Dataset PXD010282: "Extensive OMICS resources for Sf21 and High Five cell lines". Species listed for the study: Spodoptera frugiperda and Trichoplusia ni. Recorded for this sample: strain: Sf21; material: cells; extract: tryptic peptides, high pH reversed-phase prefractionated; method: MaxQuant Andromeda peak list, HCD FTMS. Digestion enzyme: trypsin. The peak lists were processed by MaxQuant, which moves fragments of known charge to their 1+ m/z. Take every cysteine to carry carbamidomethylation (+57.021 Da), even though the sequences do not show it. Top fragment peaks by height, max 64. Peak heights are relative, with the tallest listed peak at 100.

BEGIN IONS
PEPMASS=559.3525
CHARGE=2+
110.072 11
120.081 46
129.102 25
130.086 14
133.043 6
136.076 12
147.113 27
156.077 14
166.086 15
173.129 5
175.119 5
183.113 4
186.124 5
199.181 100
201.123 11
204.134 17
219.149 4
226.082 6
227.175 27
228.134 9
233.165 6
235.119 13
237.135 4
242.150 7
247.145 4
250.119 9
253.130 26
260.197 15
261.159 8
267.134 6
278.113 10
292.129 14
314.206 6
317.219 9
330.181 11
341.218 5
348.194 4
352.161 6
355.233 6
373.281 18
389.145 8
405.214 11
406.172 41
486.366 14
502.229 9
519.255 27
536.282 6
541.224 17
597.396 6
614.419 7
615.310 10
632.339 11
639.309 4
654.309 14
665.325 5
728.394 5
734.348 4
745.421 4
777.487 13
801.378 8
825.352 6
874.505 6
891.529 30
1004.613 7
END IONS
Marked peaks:
- y1-H2O+, 129.102
- y1-NH3+, 130.086
- Imm-Y, 136.076
- y1+, 147.113
- a2+, 199.181
- b2+, 227.175
- LN internal, 228.134
- QI internal, 242.150
- NY-CO internal, 250.119
- y2+, 260.197
- NY internal, 278.113
- YQ internal, 292.129
- b3+, 341.218
- QIL internal, 355.233
- y3+, 373.281
- YQI internal, 405.214
- NYQ internal, 406.172
- y4+, 486.366
- LNYQ internal, 519.255
- y5-NH3+, 597.396
- y5+, 614.419
- b5-NH3+, 615.310
- b5+, 632.339
- b6-NH3+, 728.394
- b6+, 745.421
- y6+, 777.487
- y7-NH3+, 874.505
- y7+, 891.529
- y8+, 1004.613
Candidate sequences: {"LLNYQILLK": "confident, 99%"}
Modifications: none | Calculated mass: 1116.6907 Da | Intensity explained: 60% | Bond coverage: 8 of 8 | Observed mass: 1116.690 Da | Order not fixed by the main ion series: none